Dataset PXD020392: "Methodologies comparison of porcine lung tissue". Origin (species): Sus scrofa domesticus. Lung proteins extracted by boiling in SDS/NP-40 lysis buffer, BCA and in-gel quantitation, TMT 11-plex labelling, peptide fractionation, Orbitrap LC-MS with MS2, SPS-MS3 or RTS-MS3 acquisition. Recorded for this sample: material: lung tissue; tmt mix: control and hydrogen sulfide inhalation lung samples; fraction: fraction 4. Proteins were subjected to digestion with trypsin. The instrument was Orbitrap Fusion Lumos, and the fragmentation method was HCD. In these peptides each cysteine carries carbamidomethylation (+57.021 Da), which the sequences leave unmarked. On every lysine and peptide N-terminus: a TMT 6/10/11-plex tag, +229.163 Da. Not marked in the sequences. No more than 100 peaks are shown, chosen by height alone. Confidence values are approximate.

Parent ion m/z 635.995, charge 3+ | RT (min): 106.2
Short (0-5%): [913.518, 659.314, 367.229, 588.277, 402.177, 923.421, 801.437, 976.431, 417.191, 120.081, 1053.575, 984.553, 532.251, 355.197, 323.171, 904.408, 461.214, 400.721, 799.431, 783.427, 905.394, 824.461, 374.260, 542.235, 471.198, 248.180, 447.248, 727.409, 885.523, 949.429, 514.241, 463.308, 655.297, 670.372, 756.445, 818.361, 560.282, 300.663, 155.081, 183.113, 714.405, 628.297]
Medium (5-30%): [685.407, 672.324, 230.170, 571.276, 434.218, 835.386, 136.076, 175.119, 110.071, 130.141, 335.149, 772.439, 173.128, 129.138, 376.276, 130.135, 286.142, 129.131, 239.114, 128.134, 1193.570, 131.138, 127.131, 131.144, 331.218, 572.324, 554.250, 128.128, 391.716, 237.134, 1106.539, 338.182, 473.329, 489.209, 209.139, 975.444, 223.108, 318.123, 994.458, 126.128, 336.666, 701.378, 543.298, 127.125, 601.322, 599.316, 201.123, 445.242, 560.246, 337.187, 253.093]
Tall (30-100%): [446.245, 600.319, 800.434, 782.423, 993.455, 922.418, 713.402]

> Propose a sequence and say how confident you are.
1) TDPGLSIASYTHVCR | 99%

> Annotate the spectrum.
110.071 (immonium H) | 126.128 (reporter ion) | 127.125 (reporter ion) | 127.131 (reporter ion) | 128.128 (reporter ion) | 128.134 (reporter ion) | 129.131 (reporter ion) | 129.138 (reporter ion) | 130.135 (reporter ion) | 130.141 (reporter ion) | 131.138 (reporter ion) | 131.144 (reporter ion) | 136.076 (immonium Y) | 155.081 (int. PG) | 173.128 (int. LS-CO) | 175.119 (y(1)) | 183.113 (int. LS-H2O) | 201.123 (int. LS) | 209.139 (int. HV-CO) | 230.170 (tag ion) | 237.134 (int. HV) | 239.114 (int. TH) | 286.142 (y(4)^2) | 318.123 (y(2)-NH3) | 331.218 (b(1)) | 335.149 (y(2)) | 336.666 (y(5)^2) | 338.182 (int. THV) | 355.197 (int. PGLS) | 402.177 (int. YTH) | 417.191 (y(3)-NH3) | 434.218 (y(3)) | 446.245 (b(2)) | 447.248 (b(2) isotope) | 489.209 (int. SYTH) | 543.298 (b(3)) | 554.250 (y(4)-NH3) | 571.276 (y(4)) | 572.324 (a(4)) | 600.319 (b(4)) | 601.322 (b(4) isotope) | 655.297 (y(5)-NH3) | 672.324 (y(5)) | 685.407 (a(5)) | 713.402 (b(5)) | 714.405 (b(5) isotope) | 772.439 (a(6)) | 782.423 (b(6)-H2O) | 783.427 (b(6)-H2O isotope) | 800.434 (b(6)) | 801.437 (b(6) isotope) | 818.361 (y(6)-NH3) | 835.386 (y(6)) | 885.523 (a(7)) | 904.408 (y(7)-H2O) | 905.394 (y(7)-NH3) | 913.518 (b(7)) | 922.418 (y(7)) | 923.421 (y(7) isotope) | 975.444 (y(8)-H2O) | 976.431 (y(8)-NH3) | 984.553 (b(8)) | 993.455 (y(8)) | 994.458 (y(8) isotope) | 1053.575 (b(9)-H2O) | 1106.539 (y(9)) | 1193.570 (y(10))